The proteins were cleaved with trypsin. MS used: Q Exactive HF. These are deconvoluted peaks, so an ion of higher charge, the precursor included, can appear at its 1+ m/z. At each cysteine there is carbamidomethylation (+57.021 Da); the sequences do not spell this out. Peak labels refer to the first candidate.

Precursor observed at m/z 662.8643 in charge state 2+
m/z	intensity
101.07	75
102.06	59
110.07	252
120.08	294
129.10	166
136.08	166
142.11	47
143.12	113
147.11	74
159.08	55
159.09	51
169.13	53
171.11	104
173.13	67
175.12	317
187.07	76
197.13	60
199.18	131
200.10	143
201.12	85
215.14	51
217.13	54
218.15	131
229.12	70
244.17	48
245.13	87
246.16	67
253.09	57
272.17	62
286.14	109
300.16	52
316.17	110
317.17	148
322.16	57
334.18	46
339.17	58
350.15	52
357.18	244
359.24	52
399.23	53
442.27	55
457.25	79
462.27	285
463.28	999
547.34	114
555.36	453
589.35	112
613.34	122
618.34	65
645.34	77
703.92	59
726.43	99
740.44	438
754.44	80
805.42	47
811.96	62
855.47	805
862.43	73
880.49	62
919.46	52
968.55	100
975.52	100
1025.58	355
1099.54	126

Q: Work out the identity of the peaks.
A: 175.12 y1+ +R | 246.16 y2+ +A | 359.24 y3+ +L | 555.36 y5+ +PV | 740.44 y7+ +GQ | 855.47 y8+ +D | 968.55 y9+ +I | 1025.58 y10+ +G | 187.07 b2+ +AD | 300.16 b3+ +L | 357.18 b4+ +G | 618.34 y12-H2O++ | 339.17 b4-H2O+ | 159.08 a2+ | 286.14 int. DLG | 399.23 int. DLGI | 101.07 immonium Q

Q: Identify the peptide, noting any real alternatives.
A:
1) ADLGIDGQPVLAR [99%]

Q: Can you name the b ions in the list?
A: b2, b3 and b4.

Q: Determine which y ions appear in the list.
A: y1, y2, y3, y5, y7, y8, y9 and y10.